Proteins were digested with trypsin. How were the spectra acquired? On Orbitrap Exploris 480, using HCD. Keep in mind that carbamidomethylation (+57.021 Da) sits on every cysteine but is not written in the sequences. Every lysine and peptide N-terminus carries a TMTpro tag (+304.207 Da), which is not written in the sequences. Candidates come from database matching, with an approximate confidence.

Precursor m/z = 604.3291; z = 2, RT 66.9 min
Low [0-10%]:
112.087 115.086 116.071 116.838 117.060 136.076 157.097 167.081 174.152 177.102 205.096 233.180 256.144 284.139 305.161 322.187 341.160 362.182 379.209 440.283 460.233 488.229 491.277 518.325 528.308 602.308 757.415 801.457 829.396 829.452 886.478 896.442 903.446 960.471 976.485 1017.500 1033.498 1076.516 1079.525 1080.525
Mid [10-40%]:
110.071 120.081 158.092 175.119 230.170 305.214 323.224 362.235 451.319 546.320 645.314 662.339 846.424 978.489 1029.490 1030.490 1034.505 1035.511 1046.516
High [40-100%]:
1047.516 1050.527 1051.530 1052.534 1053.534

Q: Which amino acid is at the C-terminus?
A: R, arginine.

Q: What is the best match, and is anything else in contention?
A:
- GPSPWGFR	0.98

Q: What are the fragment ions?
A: R-NH3 immonium 112.087, F immonium 120.081, y1-NH3 158.092, y1 175.119, y2-NH3 305.161, cleaved tag 305.214, y2 322.187, int(PWG) 341.160, y3-NH3 362.182, b1 362.235, y3 379.209, int(PWGF) 488.229, a3 518.325, b3-H2O 528.308, b3 546.320, y5-NH3 645.314, y5 662.339, a5 801.457, y7-NH3 829.396, b5 829.452, y7 846.424, b6 886.478